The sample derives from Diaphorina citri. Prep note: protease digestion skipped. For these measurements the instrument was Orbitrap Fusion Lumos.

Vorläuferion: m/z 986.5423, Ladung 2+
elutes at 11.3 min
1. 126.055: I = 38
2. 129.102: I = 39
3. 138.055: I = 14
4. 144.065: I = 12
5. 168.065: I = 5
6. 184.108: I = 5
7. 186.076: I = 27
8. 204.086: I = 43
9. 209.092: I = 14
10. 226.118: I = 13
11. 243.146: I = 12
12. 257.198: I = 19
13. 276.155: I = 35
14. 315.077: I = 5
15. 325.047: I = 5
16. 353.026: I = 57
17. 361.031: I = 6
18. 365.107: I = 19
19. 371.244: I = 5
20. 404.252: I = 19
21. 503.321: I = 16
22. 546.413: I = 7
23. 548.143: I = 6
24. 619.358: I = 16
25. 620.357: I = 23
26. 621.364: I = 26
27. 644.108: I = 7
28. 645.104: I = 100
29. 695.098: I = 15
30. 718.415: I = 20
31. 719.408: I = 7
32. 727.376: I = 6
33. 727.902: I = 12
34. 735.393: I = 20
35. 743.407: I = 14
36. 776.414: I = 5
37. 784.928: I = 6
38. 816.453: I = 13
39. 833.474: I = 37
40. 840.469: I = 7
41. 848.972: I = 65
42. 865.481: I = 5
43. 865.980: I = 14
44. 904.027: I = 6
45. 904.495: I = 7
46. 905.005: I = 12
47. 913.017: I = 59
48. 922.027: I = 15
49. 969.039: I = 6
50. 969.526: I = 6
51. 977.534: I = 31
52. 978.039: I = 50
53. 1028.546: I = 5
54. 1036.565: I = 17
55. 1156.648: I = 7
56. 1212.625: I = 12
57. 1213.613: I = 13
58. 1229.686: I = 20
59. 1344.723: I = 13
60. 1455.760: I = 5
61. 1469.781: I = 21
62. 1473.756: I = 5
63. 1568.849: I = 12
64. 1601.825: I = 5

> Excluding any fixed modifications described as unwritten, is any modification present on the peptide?
No, nothing to report.

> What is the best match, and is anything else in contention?
NKKKEDERKPTDVKKE
Assignment confidence: 98%
Other contenders: n/a

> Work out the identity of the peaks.
226.118 b2-NH3
243.146 b2
257.198 int. KK
276.155 y2
371.244 b3
404.252 y3
503.321 y4
735.393 b12 2+
743.407 b6
776.414 b13-NH3 2+
784.928 b13 2+
816.453 y7
840.469 b14-NH3 2+
848.972 b14 2+
865.481 y14 2+
904.027 b15-H2O 2+
904.495 b15-NH3 2+
905.005 b15-NH3 2+ 13C
913.017 b15 2+
977.534 precursor-H2O 2+
978.039 precursor-NH3 2+
1028.546 b8
1156.648 b9
1229.686 y10
1344.723 y11
1455.760 y12-H2O
1469.781 b12
1473.756 y12
1568.849 b13